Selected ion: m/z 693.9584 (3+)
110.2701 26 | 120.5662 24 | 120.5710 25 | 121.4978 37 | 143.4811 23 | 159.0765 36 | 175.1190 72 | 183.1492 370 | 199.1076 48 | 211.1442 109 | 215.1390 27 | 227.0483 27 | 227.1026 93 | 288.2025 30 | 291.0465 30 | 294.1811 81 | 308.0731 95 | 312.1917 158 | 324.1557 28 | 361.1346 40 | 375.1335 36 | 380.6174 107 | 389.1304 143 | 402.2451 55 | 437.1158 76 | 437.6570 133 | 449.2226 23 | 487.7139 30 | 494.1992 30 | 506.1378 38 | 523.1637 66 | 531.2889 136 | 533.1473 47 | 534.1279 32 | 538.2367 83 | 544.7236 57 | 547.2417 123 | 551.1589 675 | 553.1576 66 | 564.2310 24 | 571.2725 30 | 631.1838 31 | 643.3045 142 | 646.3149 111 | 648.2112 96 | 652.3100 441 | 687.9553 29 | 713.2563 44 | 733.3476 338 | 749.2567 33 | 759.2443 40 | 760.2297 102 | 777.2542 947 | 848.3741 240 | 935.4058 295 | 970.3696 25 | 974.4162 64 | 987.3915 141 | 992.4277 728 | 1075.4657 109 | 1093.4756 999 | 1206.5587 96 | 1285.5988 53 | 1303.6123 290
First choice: C(cam)M(ox)ENPEPITGSDSDENLR [0.99]
Share of listed intensity explained: 90%; Protein's organism: Caenorhabditis elegans; Observed mass: 2078.853 Da
Marked peaks:
110.2701 26 ? | 120.5662 24 ? | 120.5710 25 ? | 121.4978 37 ? | 143.4811 23 ? | 159.0765 36 internal TG | 175.1190 72 y1 | 183.1492 370 internal PI-CO | 199.1076 48 internal PE-CO | 211.1442 109 internal PI | 215.1390 27 internal IT | 227.0483 27 ? | 227.1026 93 internal PE | 288.2025 30 y2 | 291.0465 30 ? | 294.1811 81 internal PIT-H2O | 308.0731 95 b2 | 312.1917 158 internal PIT | 324.1557 28 internal PEP | 361.1346 40 internal TGSD | 375.1335 36 ? | 380.6174 107 ? | 389.1304 143 ? | 402.2451 55 y3 | 437.1158 76 b3 | 437.6570 133 ? | 449.2226 23 ? | 487.7139 30 y9-H2O++ | 494.1992 30 ? | 506.1378 38 ? | 523.1637 66 a4 | 531.2889 136 y4 | 533.1473 47 b4-H2O | 534.1279 32 b4-NH3 | 538.2367 83 y10-H2O++ | 544.7236 57 ? | 547.2417 123 y10++ | 551.1589 675 b4 | 553.1576 66 ? | 564.2310 24 ? | 571.2725 30 internal PITGSD | 631.1838 31 b5-NH3 | 643.3045 142 y12-H2O++ | 646.3149 111 y5 | 648.2112 96 b5 | 652.3100 441 y12++ | 687.9553 29 precursor-H2O+++ | 713.2563 44 b6-CH4SO | 733.3476 338 y6 | 749.2567 33 a6 | 759.2443 40 b6-H2O | 760.2297 102 b6-NH3 | 777.2542 947 b6 | 848.3741 240 y7 | 935.4058 295 y8 | 970.3696 25 b8-NH3 | 974.4162 64 y9-H2O | 987.3915 141 b8 | 992.4277 728 y9 | 1075.4657 109 y10-H2O | 1093.4756 999 y10 | 1206.5587 96 y11 | 1285.5988 53 y12-H2O | 1303.6123 290 y12

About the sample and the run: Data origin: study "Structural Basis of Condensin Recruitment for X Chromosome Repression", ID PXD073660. The biological material was derived from Caenorhabditis elegans. Sample conditions: treatment: BS3 cross-linking; dose: 0.5 mM BS3; extract: in-gel trypsin digest of cross-linked bands. Protease: trypsin. The spectra were recorded on Orbitrap Ascend.